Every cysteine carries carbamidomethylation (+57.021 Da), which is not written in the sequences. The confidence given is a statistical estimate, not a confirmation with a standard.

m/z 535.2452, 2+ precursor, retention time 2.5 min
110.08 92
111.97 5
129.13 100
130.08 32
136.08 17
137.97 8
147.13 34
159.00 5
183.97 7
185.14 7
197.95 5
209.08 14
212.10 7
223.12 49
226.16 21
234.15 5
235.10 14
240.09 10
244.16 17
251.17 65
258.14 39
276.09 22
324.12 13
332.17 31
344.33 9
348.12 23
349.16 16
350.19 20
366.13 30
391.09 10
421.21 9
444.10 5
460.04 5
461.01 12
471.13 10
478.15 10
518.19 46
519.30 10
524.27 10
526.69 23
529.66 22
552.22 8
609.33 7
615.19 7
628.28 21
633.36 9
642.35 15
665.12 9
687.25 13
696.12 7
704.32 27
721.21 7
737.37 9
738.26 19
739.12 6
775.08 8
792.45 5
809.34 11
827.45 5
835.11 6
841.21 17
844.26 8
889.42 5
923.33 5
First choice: NNHWGEANK
ID confidence: 99%
Elemental formula: C45H64N16O15
Calculated monoisotopic mass: 1068.4737 Da
Precursor mass error: +2.0 ppm
Backbone bonds with an ion: 8 of 8
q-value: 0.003
Observed mass: 1068.476 Da
Residues the ladder does not order: none
Interpreted peaks: {"y1-H2O": 129.13, "H immonium": 110.08, "y5": 518.19, "y1": 147.13, "y3": 332.17, "b3": 366.13, "y6": 704.32, "b3-H2O": 348.12, "b6": 738.26, "y2-NH3": 244.16, "y6-NH3": 687.25, "b7": 809.34, "y8++": 478.15, "y5 M+1": 519.30, "y7++": 421.21, "b4": 552.22, "b6-NH3": 721.21, "b5": 609.33, "b2-NH3": 212.10, "b6 M+1": 739.12, "y4-NH3": 444.10, "b8": 923.33, "W immonium": 159.00}

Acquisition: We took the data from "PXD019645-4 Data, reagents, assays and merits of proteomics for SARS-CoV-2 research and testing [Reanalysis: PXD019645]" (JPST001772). The digestion used trypsin. Instrument: Orbitrap Fusion Lumos. Fragments were measured at unit resolution, so match them within 0.5 m/z.